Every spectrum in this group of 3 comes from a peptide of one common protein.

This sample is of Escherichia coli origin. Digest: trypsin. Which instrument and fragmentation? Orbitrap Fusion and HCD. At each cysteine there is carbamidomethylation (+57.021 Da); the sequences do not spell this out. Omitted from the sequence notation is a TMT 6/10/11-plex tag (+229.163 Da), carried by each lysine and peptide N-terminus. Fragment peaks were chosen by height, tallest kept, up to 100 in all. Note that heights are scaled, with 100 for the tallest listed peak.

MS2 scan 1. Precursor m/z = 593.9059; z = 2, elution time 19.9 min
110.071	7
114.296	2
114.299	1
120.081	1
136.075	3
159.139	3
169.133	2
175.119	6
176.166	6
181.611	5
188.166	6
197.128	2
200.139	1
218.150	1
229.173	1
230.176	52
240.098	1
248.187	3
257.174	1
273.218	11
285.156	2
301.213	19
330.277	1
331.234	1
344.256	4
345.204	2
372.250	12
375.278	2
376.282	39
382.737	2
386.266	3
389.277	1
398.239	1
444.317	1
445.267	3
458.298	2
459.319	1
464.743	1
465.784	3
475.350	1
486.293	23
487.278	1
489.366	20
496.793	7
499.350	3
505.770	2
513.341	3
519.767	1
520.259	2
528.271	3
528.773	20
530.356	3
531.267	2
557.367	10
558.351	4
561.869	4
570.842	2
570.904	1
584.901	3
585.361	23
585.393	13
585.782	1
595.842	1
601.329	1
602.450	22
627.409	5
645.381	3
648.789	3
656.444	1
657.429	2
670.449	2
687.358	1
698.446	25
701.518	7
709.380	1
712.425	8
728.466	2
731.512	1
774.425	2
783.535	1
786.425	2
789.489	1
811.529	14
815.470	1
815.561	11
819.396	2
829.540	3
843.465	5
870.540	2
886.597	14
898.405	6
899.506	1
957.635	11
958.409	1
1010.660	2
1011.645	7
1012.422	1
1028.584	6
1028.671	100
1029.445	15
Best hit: AANVLLK (firm)
Fragment matches: 376.282 [y1], 698.446 [b5], 486.293 [b3], 585.361 [b4], 602.450 [y3], 489.366 [y2], 301.213 [b1], 886.597 [y6], 811.529 [b6], 585.393 [precursor-NH3++], 372.250 [b2], 815.561 [y5], 273.218 [a1], 557.367 [a4], 701.518 [y4], 344.256 [a2], 584.901 [precursor-H2O++], 458.298 [a3], 670.449 [a5], 783.535 [a6]

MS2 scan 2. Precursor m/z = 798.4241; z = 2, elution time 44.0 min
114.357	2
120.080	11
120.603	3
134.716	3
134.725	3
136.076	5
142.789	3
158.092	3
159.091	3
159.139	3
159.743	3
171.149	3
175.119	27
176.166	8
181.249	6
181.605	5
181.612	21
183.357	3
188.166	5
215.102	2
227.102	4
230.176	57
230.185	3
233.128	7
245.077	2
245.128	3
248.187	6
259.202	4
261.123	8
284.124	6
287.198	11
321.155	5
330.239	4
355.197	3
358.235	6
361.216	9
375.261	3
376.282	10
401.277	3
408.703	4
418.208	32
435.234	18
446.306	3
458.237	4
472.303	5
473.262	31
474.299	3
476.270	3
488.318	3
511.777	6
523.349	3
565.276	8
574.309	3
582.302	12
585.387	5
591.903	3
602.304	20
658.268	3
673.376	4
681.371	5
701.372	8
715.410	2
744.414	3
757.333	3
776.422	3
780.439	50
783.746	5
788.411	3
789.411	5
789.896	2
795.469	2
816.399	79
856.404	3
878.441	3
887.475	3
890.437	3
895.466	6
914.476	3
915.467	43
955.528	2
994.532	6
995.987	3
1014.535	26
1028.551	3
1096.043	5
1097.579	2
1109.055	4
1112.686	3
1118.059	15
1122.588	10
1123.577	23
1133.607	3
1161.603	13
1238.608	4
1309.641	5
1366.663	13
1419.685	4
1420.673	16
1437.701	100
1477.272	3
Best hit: GADEVDVVFPYR (firm)
Fragment matches: 816.399 [b6], 780.439 [y6], 915.467 [b7], 418.208 [y3-NH3], 473.262 [b3], 175.119 [y1], 1014.535 [b8], 1123.577 [y9], 602.304 [b4], 435.234 [y3], 1161.603 [b9], 582.302 [y4], 120.080 [F immonium], 701.372 [b5], 565.276 [y4-NH3], 261.123 [internal-PY], 233.128 [internal-PY-CO], 994.532 [y8], 358.235 [b2], 895.466 [y7], 681.371 [y5], 321.155 [y2-NH3], 136.076 [Y immonium], 1309.641 [y11], 789.411 [precursor-H2O++], 330.239 [a2], 1238.608 [y10], 673.376 [a5], 158.092 [y1-NH3], 878.441 [y7-NH3], 245.128 [internal-FP], 1133.607 [a9], 789.896 [precursor-NH3++], 215.102 [internal-VD], 245.077 [internal-DE]

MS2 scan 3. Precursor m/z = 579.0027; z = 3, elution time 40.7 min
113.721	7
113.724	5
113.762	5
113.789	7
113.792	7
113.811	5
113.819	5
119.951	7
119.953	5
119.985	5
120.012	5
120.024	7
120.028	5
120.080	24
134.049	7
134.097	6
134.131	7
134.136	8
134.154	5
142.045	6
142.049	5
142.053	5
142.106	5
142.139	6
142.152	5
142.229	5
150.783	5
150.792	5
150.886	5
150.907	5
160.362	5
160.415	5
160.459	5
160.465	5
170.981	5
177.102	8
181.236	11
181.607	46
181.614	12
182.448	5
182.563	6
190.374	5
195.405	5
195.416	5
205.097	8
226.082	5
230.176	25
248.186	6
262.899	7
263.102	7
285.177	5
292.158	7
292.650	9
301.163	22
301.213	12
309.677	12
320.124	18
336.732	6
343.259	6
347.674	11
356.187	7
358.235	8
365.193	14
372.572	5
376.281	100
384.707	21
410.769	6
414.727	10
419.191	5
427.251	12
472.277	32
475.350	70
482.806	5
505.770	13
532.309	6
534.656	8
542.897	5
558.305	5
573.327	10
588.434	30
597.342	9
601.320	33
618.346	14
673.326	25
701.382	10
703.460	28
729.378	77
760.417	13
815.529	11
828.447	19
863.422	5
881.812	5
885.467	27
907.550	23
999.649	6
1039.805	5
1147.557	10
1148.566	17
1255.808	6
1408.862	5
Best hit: AGNEQVGFDLVK (firm)
Fragment matches: 376.281 [y1], 729.378 [b5], 475.350 [y2], 601.320 [b4], 472.277 [b3], 588.434 [y3], 703.460 [y4], 885.467 [b7], 120.080 [F immonium], 907.550 [y6], 828.447 [b6], 301.213 [b1], 701.382 [a5], 573.327 [precursor-NH3+++], 1147.557 [b9], 205.097 [internal-GF], 358.235 [b2]

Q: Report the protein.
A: Deoxyribose-phosphate aldolase (deoC, Q8XB36).

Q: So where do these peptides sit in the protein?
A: GADEVDVVFPYR (97-108), AGNEQVGFDLVK (112-123), AANVLLK (131-137).

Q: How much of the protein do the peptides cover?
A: A total of 31 of 259 residues (12%).